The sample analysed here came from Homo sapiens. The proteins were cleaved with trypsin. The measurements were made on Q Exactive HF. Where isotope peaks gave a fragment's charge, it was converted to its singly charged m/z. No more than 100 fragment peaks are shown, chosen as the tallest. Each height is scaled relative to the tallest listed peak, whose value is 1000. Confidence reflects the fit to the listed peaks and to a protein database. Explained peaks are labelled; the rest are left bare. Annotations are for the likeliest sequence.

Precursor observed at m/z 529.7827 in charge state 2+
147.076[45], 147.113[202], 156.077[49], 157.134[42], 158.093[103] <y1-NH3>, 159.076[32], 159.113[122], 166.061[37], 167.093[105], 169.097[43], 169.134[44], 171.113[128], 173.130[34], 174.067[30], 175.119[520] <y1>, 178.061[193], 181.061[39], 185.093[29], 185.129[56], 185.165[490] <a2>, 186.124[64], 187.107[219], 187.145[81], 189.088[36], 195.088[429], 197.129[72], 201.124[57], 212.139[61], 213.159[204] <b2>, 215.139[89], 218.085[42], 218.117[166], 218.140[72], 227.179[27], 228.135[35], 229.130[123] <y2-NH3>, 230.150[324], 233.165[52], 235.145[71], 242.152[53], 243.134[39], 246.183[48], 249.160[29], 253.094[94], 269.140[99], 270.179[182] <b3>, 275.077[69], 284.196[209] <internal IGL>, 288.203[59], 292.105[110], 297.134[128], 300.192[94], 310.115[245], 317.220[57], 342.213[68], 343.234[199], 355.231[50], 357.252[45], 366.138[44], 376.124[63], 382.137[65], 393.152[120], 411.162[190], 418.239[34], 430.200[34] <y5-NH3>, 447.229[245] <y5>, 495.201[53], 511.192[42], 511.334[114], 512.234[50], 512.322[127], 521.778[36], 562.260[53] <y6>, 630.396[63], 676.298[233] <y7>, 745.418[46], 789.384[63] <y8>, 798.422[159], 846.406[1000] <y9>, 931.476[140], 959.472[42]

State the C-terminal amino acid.
It is arginine (R).

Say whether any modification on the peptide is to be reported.
Modifications to report: none.

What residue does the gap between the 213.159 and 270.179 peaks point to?
The two peaks differ by 57.020; this matches glycine (G), residue mass 57.021.

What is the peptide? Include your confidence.
VIGLNDSGGAR (99%)